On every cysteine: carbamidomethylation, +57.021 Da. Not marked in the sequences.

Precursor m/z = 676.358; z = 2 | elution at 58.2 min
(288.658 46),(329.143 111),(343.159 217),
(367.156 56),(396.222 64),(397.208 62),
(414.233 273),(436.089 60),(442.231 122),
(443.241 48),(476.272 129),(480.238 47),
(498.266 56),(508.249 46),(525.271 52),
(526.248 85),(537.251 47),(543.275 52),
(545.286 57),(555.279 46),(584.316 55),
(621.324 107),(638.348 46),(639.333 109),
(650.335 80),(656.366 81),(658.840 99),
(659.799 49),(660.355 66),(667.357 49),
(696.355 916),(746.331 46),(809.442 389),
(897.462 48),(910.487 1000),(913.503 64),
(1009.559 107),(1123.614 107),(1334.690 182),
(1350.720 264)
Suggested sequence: LDNVTLGYTLDK
Confidence: 99%
Calculated mass: 1350.7031 Da; Bonds covered: 7 of 11; Species: Flavobacterium johnsoniae
Matched peaks: 343.16 [b3] | 396.22 [y7-H2O^2] | 414.23 [a4] | 442.23 [b4] | 476.27 [y4] | 525.27 [b5-H2O] | 526.25 [b5-NH3] | 543.28 [b5] | 621.32 [y5-H2O] | 638.35 [b6-H2O] | 639.33 [y5] | 656.37 [b6] | 667.36 [precursor-H2O^2] | 696.36 [y6] | 809.44 [y7] | 910.49 [y8] | 1009.56 [y9] | 1123.61 [y10]

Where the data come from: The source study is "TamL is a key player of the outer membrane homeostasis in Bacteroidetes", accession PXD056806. The sample originates from Flavobacterium johnsoniae. Sample conditions: medium: CYE medium. Protein cleavage by trypsin. MS/MS acquired on timsTOF Pro.